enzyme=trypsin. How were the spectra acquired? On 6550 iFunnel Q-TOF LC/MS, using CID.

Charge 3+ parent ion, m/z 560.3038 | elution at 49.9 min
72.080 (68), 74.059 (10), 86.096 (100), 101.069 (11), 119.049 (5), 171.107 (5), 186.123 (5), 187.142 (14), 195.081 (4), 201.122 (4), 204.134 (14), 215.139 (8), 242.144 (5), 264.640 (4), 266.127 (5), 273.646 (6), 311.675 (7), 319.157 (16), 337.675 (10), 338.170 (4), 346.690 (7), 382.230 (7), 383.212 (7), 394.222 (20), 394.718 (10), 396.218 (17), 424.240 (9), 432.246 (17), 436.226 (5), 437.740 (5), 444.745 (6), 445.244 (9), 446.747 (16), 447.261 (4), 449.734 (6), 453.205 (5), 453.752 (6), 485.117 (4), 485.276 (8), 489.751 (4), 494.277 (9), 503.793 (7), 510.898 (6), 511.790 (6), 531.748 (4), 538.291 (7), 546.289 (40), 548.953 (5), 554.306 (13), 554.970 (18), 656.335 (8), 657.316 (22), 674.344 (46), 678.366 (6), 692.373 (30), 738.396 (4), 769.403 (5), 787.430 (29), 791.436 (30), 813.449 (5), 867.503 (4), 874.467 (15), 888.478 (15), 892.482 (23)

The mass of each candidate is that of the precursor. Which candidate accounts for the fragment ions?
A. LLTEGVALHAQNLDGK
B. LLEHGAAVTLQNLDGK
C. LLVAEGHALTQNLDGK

LLEHGAAVTLQNLDGK, candidate B. Matches (b and y ions) = 9 for A, 20 for B and 13 for C.

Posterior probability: 0.90
Fragment ions: {"86.096": "imm(L/I)", "72.080": "imm(V)", "674.344": "y6", "546.289": "y5", "791.436": "b8", "692.373": "b7", "787.430": "y7", "892.482": "b9", "657.316": "y6-NH3", "394.222": "y7(2+)", "396.218": "b8(2+)", "432.246": "y4", "446.747": "b9(2+)", "319.157": "y3", "888.478": "y8", "874.467": "b9-H2O", "204.134": "y2", "554.306": "prec-H2O(3+)", "101.069": "imm(Q)", "74.059": "y1(2+)", "337.675": "y6(2+)", "494.277": "y9(2+)", "215.139": "TL internal", "485.276": "y9-H2O(2+)", "656.335": "y6-H2O", "346.690": "b7(2+)", "273.646": "y5(2+)", "444.745": "y8(2+)", "436.226": "y8-NH3(2+)", "437.740": "b9-H2O(2+)", "186.123": "y2-H2O", "201.122": "VT internal", "738.396": "b14(2+)", "264.640": "y5-H2O(2+)"}